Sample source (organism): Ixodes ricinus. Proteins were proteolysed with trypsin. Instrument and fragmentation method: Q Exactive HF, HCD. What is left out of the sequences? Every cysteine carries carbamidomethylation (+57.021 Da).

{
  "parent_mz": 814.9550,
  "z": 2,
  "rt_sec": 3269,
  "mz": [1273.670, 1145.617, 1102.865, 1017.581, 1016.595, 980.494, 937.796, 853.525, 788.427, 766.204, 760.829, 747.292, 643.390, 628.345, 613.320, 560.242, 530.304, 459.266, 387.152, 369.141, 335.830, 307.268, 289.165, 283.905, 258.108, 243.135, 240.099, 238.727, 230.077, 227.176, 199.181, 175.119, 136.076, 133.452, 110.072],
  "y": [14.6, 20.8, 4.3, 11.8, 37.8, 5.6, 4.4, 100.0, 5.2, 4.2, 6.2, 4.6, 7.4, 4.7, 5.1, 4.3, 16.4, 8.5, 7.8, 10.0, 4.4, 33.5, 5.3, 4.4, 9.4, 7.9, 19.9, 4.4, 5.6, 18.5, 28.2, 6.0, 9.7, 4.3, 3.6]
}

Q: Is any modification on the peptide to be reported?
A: No modification to report.

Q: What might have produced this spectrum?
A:
- LLEQEYPLLAAVNR (99%)

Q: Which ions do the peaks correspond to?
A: 136.076 -> Y immonium, 175.119 -> y1, 199.181 -> a2, 227.176 -> b2, 240.099 -> EQ-H2O internal, 243.135 -> LE internal, 258.108 -> EQ internal, 289.165 -> y2, 369.141 -> EQE-H2O internal, 387.152 -> EQE internal, 459.266 -> y4, 530.304 -> y5, 613.320 -> b5, 628.345 -> y11-H2O++, 643.390 -> y6, 853.525 -> y8, 1016.595 -> y9, 1145.617 -> y10

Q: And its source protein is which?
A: Putative aminopeptidase (A0A131XPI3), residues 150 to 163; number of other genes with the same peptide: 1.